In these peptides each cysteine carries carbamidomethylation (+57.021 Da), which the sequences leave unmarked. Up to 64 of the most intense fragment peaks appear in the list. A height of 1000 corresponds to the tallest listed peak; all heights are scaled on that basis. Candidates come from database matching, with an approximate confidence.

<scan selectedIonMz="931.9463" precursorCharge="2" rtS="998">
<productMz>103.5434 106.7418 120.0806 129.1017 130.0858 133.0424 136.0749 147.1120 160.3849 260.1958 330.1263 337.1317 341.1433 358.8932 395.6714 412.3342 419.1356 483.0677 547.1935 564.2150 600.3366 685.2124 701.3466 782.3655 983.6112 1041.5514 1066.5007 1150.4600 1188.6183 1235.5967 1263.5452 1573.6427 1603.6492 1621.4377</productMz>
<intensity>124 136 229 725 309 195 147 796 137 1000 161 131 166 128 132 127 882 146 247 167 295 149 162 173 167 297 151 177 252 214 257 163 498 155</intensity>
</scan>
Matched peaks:
147.1120: y1 +K
260.1958: y2 +I
600.3366: y5 +PNE
1041.5514: y9
1188.6183: y10 +F
419.1356: b3 +[Gln->pyro-Glu]-QFC
547.1935: b4 +Q
1150.4600: b9
1263.5452: b10 +L
129.1017: y1-H2O
130.0858: y1-NH3
341.1433: internal PNE
120.0806: imm. F
133.0424: imm. C(cam)
Leading candidate: [Gln->pyro-Glu]-QFCQQFGDRLPNEIK (firm, 99%)
Elemental formula: C82H123N23O25S
Monoisotopic mass: 1861.8781 Da
Error: -0.0 ppm
Bonds covered: 8 of 14
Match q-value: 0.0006
Order not fixed by the main ion series: Q1-C3, G7-R9, P11-E13

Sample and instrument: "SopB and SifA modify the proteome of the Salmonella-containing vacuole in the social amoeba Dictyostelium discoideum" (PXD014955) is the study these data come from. Organisms in this study: Dictyostelium discoideum and Salmonella enterica subsp. enterica serovar Typhimurium str. 14028S. Experimental condition: fraction: gel slice 4. The protein sample was treated with trypsin for digestion. Precursors were fragmented using HCD; instrument: Q Exactive.